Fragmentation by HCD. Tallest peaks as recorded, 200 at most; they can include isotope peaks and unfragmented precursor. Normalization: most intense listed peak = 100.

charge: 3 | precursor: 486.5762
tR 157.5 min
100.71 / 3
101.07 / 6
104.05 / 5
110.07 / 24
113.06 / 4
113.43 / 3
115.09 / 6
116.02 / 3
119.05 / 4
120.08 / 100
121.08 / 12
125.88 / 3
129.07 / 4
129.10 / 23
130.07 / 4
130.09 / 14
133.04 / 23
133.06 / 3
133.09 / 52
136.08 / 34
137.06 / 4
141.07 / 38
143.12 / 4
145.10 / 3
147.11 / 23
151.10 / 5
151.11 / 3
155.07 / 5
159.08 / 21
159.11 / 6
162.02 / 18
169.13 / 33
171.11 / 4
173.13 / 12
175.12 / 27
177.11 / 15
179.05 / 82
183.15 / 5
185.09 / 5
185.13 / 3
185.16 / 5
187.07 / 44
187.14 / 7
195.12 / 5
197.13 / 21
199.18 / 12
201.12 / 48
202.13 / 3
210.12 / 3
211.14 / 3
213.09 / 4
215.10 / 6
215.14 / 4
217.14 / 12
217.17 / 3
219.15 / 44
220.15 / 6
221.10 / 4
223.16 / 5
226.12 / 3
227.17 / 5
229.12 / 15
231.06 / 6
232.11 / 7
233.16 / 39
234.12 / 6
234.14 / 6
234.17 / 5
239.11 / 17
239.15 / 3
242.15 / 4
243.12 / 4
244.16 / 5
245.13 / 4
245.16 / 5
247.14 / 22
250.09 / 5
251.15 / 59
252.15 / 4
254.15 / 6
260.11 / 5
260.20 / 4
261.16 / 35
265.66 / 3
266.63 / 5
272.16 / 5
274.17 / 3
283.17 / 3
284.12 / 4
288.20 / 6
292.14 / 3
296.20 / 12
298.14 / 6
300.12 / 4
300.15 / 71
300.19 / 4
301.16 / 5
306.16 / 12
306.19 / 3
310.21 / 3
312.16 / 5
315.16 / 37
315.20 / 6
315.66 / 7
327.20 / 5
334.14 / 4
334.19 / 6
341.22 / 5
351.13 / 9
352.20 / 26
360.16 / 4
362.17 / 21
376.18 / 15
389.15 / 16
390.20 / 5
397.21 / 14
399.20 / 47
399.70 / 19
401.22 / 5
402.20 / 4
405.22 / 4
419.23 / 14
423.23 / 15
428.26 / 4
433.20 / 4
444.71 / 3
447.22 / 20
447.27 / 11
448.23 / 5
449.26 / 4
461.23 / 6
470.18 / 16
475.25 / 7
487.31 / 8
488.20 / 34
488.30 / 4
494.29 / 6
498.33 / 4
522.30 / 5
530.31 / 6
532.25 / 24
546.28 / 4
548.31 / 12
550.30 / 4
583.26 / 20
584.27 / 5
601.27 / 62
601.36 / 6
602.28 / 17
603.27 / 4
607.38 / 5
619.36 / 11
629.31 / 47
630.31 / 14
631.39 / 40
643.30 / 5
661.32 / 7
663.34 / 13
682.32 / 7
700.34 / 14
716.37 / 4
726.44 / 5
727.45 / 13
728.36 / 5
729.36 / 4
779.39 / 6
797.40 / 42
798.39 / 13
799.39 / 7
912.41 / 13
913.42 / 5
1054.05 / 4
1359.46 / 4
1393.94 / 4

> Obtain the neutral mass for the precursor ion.
Using (m/z − 1.00728) × 3, the mass is 1456.707 Da.

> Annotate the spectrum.
179.05 -> y1, 250.09 -> y2, 351.13 -> y3, 488.20 -> y4, 601.27 -> y5, 700.34 -> y6, 797.40 -> y7, 399.20 -> y7^2, 912.41 -> y8, 187.07 -> b2, 300.15 -> b3, 447.22 -> b4, 546.28 -> b5, 661.32 -> b6, 470.18 -> y4-H2O, 583.26 -> y5-H2O, 292.14 -> y5-H2O^2, 682.32 -> y6-H2O, 779.39 -> y7-H2O, 390.20 -> y7-H2O^2, 643.30 -> b6-H2O, 159.08 -> a2, 272.16 -> a3, 419.23 -> a4, 310.21 -> internal PVL, 334.19 -> internal LHT-H2O, 352.20 -> internal LHT, 362.17 -> internal FVD, 376.18 -> internal DIF, 423.23 -> internal LHTA, 447.27 -> internal PVLH, 475.25 -> internal DIFV, 619.36 -> internal PVLHTA, 110.07 -> imm. H, 120.08 -> imm. F, 133.04 -> imm. C(cam), 121.08 -> imm. F isotope, 301.16 -> b3 isotope, 399.70 -> y7^2 isotope, 584.27 -> y5-H2O isotope, 602.28 -> y5 isotope, 798.39 -> y7 isotope, 799.39 -> y7 2nd isotope, 913.42 -> y8 isotope

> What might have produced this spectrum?
1) ADIFVDPVLHTAC[Carbamidomethyl]: 0.99

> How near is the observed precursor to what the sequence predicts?
That is an error of +3.2 ppm, since the calculated m/z is 486.5746.